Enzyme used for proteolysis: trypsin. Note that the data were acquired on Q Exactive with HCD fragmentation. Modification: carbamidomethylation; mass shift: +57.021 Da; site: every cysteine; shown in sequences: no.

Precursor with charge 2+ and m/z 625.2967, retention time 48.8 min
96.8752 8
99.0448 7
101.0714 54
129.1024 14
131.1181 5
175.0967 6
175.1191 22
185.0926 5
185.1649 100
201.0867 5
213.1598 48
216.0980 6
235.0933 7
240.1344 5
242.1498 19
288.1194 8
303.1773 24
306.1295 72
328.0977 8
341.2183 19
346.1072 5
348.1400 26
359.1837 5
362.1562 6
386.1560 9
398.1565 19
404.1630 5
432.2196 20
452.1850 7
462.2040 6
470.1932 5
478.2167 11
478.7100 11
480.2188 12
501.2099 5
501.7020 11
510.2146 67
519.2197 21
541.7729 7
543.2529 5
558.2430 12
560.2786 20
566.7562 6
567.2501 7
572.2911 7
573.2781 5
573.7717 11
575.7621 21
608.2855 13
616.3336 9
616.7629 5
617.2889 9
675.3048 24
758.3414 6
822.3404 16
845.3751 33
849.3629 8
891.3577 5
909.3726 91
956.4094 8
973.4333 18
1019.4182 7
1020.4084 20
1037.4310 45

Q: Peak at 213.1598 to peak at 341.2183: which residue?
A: The match is glutamine (Q): gap 128.0585, residue mass 128.0586.

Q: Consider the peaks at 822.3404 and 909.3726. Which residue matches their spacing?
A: Observed difference: 87.0322. Matching residue: serine (S). Residue mass: 87.0320.

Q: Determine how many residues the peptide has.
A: Peptide length = 10 residues.

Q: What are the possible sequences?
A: VLQSM[Oxidation]DQEQR
Estimated confidence: 99%

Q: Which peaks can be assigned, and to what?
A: 101.07 (imm. Q), 175.12 (y1), 185.16 (a2), 213.16 (b2), 216.10 (int. QS), 242.15 (int. LQ), 303.18 (y2), 341.22 (b3), 432.22 (y3), 510.21 (y8-H2O²⁺), 519.22 (y8²⁺), 543.25 (y4-NH3), 560.28 (y4), 566.76 (y9-H2O²⁺), 567.25 (y9-NH3²⁺), 575.76 (y9²⁺), 675.30 (y5), 758.34 (y6-CH4SO), 822.34 (y6), 845.38 (y7-CH4SO), 891.36 (y7-H2O), 909.37 (y7), 973.43 (y8-CH4SO), 1019.42 (y8-H2O), 1020.41 (y8-NH3), 1037.43 (y8)

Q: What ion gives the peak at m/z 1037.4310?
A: Peak m/z 1037.4310 -> y8: the last 8 residues (QSMDQEQR), charge 1+.